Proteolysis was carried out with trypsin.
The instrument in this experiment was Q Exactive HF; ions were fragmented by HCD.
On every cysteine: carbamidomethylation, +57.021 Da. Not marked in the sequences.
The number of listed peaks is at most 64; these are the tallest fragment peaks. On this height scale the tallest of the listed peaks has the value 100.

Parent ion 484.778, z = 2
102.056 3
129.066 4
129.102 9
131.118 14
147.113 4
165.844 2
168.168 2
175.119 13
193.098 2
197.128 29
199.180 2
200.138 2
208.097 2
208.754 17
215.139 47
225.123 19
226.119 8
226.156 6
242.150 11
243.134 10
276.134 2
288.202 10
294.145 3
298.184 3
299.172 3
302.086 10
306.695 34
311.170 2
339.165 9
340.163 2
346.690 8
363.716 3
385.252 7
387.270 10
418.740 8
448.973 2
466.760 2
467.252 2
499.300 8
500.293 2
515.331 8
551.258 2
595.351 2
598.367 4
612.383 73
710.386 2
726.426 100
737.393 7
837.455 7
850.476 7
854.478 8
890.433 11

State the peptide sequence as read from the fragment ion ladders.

The precursor at m/z 484.778 with charge 2+ has a neutral mass of 967.541 Da.

Starting from water plus a proton (19.018), the y series reads from the C-terminus:
y1 175.119: +156.101 = R
y2 288.202: +113.083 = L/I
y3 387.270: +99.068 = V
y4 515.331: +128.061 = Q
y5 612.383: +97.052 = P
y6 726.426: +114.043 = N
Final y -> MH+: 242.12 = a gap that could be E + L/I, or K + N

Putting the steps together: [242.12]NPQVLR. This is not a full sequence. Mass does not tell L from I, so L stands for either.

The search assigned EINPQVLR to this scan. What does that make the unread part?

The gap of 242.12 is EI, calculated 242.127.
Its calculated mass is 967.545 Da, and the precursor gives 967.541.

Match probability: 0.99
Marked peaks: 102.056 is a1, 175.119 is y1, 215.139 is a2, 225.123 is b2-H2O, 226.119 is int. PQ, 243.134 is b2, 288.202 is y2, 298.184 is y5-NH3 2+, 306.695 is y5 2+, 339.165 is b3-H2O, 340.163 is int. NPQ, 363.716 is y6 2+, 387.270 is y3, 515.331 is y4, 595.351 is y5-NH3, 612.383 is y5, 726.426 is y6